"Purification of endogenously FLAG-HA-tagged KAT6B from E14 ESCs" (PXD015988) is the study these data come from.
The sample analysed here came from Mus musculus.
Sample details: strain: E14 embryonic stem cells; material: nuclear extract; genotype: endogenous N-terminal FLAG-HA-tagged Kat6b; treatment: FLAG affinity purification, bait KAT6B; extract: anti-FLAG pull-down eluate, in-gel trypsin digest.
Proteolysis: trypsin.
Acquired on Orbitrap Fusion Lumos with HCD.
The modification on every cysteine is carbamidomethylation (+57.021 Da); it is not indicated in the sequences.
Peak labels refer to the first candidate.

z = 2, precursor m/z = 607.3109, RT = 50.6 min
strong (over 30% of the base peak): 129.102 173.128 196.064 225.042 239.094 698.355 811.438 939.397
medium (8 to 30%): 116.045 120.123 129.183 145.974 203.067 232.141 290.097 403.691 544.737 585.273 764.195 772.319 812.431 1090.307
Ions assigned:
232.141: y2
585.273: y5
698.355: y6
811.438: y7
203.067: b2
290.097: b3
Likeliest peptide: SDSILLTHDGR, 99%
Modifications: none
Formula: C50H84N16O19
Precursor error: -2.2 ppm
Share of listed intensity explained: 24%
Bond coverage: 6 of 10
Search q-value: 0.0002
Source protein: Serine/threonine-protein kinase PAK 4 (Pak4, Q8BTW9)
Protein positions: 445-455
Protein's organism: Mus musculus
Precursor neutral mass: 1212.607 Da